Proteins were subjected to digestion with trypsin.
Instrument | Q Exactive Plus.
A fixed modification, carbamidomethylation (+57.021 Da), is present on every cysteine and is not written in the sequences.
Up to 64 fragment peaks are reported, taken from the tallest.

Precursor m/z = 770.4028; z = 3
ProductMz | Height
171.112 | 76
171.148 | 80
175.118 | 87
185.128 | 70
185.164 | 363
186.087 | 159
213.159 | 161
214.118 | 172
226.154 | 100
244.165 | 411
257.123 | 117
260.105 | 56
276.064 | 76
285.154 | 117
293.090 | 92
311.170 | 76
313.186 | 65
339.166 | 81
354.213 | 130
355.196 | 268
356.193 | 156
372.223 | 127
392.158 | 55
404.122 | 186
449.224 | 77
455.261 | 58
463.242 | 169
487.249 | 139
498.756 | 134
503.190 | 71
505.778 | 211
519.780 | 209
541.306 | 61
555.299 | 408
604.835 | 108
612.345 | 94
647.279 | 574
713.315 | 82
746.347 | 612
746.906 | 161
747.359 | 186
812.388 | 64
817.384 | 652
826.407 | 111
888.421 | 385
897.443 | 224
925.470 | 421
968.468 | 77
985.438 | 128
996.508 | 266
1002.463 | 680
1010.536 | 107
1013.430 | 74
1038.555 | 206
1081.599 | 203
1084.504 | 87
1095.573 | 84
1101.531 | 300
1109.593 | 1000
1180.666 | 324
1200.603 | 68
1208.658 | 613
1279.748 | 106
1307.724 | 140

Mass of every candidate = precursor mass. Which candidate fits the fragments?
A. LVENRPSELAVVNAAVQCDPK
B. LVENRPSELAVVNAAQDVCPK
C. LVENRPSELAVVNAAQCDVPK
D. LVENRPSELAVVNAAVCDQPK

LVENRPSELAVVNAAVCDQPK (D). Count of matched b and y ions: 20 for A, 19 for B, 19 for C and 22 for D.

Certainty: 99%
Assigned peaks: 171.112 int. AV; 185.128 int. LA; 185.164 a2; 186.087 int. NA; 213.159 b2; 214.118 int. VN; 226.154 y2-H2O; 244.165 y2; 257.123 int. NAA; 260.105 int. VC; 276.064 int. CD; 285.154 int. VNA; 313.186 int. VVN; 354.213 y3-H2O; 355.196 y3-NH3; 356.193 int. VNAA; 372.223 y3; 404.122 int. CDQ; 463.242 b8²⁺; 487.249 y4; 503.190 int. VCDQ; 519.780 b9²⁺; 555.299 b10²⁺; 604.835 b11²⁺; 612.345 b5; 647.279 y5; 746.347 y6; 746.906 b14²⁺; 817.384 y7; 888.421 y8; 925.470 b8; 985.438 y9-NH3; 1002.463 y9; 1038.555 b9; 1081.599 a10; 1084.504 y10-NH3; 1101.531 y10; 1109.593 b10; 1180.666 a11; 1200.603 y11; 1208.658 b11; 1307.724 b12